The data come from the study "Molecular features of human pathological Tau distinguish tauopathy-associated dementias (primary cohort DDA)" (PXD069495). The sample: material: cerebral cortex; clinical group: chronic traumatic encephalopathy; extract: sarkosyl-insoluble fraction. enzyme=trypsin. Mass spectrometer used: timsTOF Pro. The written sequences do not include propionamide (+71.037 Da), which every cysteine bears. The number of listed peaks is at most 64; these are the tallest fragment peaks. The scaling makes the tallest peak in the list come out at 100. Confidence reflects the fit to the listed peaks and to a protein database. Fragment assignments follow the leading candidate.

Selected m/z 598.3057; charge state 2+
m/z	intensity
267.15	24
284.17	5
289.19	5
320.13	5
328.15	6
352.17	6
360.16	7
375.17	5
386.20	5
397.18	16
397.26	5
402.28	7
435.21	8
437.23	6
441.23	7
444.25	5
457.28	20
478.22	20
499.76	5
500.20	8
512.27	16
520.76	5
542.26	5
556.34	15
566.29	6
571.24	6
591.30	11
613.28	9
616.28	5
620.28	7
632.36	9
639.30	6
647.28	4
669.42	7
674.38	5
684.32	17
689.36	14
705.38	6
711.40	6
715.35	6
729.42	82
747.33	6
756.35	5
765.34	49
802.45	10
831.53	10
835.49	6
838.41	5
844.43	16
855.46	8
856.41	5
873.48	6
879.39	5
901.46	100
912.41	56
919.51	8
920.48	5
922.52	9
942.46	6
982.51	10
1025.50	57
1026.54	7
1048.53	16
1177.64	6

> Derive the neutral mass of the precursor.
Computed: 1194.597 Da. Method: (m/z − 1.00728) × 2.

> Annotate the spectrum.
  289.19 y3 +AAK
  632.36 y6 +TEL
  729.42 y7 +P
  844.43 y8 +D
  901.46 y9 +G
  1048.53 y10 +F
  352.17 b3 +FFG
  711.40 y7-H2O
  647.28 b6-H2O
  267.15 a2
  320.13 FGD internal
  328.15 PTE internal
  441.23 PTEL internal

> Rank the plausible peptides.
1) FFGDPTELAAK | 99%